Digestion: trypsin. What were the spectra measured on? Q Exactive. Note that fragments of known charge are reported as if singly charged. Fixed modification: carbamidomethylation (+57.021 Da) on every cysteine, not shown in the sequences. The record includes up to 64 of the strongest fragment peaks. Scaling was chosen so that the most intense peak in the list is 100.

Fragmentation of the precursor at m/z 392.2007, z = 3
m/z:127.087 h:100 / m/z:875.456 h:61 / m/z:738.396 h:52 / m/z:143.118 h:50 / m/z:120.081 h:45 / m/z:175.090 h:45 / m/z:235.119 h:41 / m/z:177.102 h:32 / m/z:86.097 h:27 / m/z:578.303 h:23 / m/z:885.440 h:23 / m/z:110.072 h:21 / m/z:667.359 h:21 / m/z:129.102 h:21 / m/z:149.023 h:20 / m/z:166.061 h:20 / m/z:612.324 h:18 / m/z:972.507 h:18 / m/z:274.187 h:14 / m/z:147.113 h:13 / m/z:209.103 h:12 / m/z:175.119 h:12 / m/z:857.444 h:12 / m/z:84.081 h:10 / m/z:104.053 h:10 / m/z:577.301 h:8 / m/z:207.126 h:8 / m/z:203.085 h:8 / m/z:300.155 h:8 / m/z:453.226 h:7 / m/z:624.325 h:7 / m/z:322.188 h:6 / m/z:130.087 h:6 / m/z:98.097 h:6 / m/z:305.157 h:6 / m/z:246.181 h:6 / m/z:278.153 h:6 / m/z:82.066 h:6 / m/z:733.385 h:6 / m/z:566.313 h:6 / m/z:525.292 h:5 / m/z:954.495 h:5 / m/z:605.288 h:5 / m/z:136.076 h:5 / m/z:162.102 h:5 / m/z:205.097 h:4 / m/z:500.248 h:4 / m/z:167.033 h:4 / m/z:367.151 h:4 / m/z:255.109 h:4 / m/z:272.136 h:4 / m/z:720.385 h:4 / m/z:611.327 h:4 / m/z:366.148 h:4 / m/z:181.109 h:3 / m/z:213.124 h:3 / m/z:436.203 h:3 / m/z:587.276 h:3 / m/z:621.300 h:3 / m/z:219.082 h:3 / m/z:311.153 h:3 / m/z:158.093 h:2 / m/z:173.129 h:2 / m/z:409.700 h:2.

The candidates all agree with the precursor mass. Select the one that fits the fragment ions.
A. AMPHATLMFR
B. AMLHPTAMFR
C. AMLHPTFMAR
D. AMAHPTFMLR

It's A: AMPHATLMFR.

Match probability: 0.99
Fragment assignments:
y7 875.456
y6 738.396
imm(F) 120.081
a2 175.090
internal-PH 235.119
imm(L/I) 86.097
imm(H) 110.072
y5 667.359
y8 972.507
internal-HA 209.103
y1 175.119
y7-H2O 857.444
imm(M) 104.053
internal-PH-CO 207.126
b2 203.085
y3 453.226
y2 322.188
y2-NH3 305.157
y4 566.313
y8-H2O 954.495
y6-H2O 720.385
internal-HA-CO 181.109
y3-NH3 436.203
y1-NH3 158.093